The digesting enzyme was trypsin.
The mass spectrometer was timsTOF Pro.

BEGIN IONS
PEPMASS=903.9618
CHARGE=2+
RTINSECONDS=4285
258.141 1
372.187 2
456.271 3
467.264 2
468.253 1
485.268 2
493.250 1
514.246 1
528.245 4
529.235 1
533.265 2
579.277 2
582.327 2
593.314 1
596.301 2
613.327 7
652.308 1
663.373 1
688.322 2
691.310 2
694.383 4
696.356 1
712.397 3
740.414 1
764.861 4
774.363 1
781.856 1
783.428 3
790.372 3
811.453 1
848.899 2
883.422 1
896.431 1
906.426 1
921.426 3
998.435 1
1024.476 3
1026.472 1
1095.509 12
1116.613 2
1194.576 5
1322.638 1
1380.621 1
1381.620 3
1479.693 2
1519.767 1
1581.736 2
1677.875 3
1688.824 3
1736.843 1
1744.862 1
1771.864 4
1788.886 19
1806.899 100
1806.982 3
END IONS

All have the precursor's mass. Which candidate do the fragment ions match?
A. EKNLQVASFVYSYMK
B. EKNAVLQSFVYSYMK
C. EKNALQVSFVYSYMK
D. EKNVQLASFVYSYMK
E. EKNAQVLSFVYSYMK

A

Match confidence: almost certain, 99%
Fragment annotation: 258.141 [b2]; 372.187 [b3]; 467.264 [b4-18]; 485.268 [b4]; 528.245 [y4]; 596.301 [b5-17]; 613.327 [b5]; 691.310 [y5]; 694.383 [b6-18]; 712.397 [b6]; 783.428 [b7]; 790.372 [y6]; 1024.476 [y8]; 1095.509 [y9]; 1116.613 [b10]; 1194.576 [y10]; 1322.638 [y11]; 1677.875 [y14]; 1806.899 [parent]